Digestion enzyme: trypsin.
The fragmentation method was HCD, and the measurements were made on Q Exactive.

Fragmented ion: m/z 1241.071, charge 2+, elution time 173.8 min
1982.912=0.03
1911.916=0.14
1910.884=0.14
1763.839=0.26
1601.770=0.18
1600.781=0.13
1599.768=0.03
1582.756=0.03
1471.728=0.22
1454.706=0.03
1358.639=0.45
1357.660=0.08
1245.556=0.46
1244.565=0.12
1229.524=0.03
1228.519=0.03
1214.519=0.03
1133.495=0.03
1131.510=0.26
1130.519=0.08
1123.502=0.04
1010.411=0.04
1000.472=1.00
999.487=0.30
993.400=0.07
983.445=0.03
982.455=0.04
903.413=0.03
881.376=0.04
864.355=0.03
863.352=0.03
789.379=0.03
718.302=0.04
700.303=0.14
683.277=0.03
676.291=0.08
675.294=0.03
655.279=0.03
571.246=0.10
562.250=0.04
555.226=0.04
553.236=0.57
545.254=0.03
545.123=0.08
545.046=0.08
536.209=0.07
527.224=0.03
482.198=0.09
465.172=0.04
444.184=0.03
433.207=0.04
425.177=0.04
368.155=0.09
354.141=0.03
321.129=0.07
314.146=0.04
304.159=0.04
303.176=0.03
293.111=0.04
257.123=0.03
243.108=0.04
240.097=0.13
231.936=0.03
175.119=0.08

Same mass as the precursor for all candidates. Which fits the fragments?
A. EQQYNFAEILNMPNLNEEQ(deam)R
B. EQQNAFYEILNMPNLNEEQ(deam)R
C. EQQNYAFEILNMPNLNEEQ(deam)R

(B)
b and y ions matched in the spectrum: 16 for A, 20 for B and 16 for C.

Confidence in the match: 0.95
Fragment annotation: 175.119 -> y1+; 240.097 -> b2-H2O+; 243.108 -> int. QN; 257.123 -> int. QQ; 293.111 -> int. YE; 304.159 -> y2+; 314.146 -> int. QNA; 368.155 -> b3-H2O+; 433.207 -> y3+; 482.198 -> b4-H2O+; 553.236 -> b5-H2O+; 562.250 -> y4+; 571.246 -> b5+; 676.291 -> y5+; 700.303 -> b6-H2O+; 718.302 -> b6+; 789.379 -> y6+; 863.352 -> b7-H2O+; 864.355 -> b7-NH3+; 881.376 -> b7+; 903.413 -> y7+; 982.455 -> y8-H2O+; 983.445 -> y8-NH3+; 993.400 -> b8-NH3+; 1000.472 -> y8+; 1010.411 -> b8+; 1123.502 -> b9+; 1131.510 -> y9+; 1228.519 -> y10-NH3+; 1229.524 -> y10-NH3+ iso1; 1245.556 -> y10+; 1358.639 -> y11+; 1454.706 -> y12-NH3+; 1471.728 -> y12+; 1582.756 -> y13-H2O+; 1600.781 -> y13+; 1763.839 -> y14+; 1910.884 -> y15+